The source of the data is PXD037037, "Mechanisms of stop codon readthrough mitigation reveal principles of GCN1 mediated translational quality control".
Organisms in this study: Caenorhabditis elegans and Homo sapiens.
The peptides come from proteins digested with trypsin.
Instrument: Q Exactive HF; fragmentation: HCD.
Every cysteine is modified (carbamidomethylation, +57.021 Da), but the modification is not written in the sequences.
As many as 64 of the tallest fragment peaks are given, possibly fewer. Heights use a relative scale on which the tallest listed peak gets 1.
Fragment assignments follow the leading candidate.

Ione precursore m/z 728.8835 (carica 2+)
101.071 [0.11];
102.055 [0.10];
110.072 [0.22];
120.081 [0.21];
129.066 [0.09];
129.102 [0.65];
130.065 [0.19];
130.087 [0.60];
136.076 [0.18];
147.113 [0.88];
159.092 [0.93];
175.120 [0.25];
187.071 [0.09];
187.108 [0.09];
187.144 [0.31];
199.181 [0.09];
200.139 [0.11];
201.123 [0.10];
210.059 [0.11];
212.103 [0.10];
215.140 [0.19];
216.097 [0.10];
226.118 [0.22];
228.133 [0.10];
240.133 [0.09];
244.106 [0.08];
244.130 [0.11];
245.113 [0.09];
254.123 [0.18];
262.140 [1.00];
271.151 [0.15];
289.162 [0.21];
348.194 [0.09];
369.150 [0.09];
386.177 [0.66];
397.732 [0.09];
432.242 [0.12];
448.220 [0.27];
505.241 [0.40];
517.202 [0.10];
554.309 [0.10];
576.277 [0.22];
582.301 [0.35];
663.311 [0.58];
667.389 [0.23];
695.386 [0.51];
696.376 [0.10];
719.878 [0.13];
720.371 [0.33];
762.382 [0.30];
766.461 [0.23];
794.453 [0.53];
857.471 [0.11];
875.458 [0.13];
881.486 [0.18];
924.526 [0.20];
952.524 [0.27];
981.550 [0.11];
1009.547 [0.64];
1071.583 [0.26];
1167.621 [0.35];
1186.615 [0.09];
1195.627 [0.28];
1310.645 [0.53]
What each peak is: y1 (147.113); y2 (262.140); y3 (448.220); y4 (505.241); y5 (576.277); y6 (663.311); y7 (762.382); y8 (875.458); y10 (1071.583); y11 (1186.615); b2 (271.151); b3 (386.177); b5 (582.301); b6 (695.386); b6++ (348.194); b7 (794.453); b7++ (397.732); b8 (881.486); b9 (952.524); b10 (1009.547); b11 (1195.627); b12 (1310.645); y1-H2O (129.102); y1-NH3 (130.087); y2-H2O (244.130); y2-NH3 (245.113); b2-NH3 (254.123); b3-NH3 (369.150); b8-H2O++ (432.242); a5 (554.309); a6 (667.389); a7 (766.461); a9 (924.526); a10 (981.550); a11 (1167.621); precursor-H2O++ (719.878); precursor-NH3++ (720.371); int AG-CO (101.071); int AG (129.066); int VS (187.108); int SAG (216.097); immonium W (159.092)
Top candidate: NRDPVIVSAGWDK
Match probability: 0.99
Theoretical neutral mass: 1455.7470 Da | Precursor error: +3.7 ppm | Protein match: Small ribosomal subunit protein RACK1 (rack-1, Q21215) | Position in protein: 166-178 | Protein's organism: Caenorhabditis elegans | Stretches of unproven order: N1-R2, P4-V5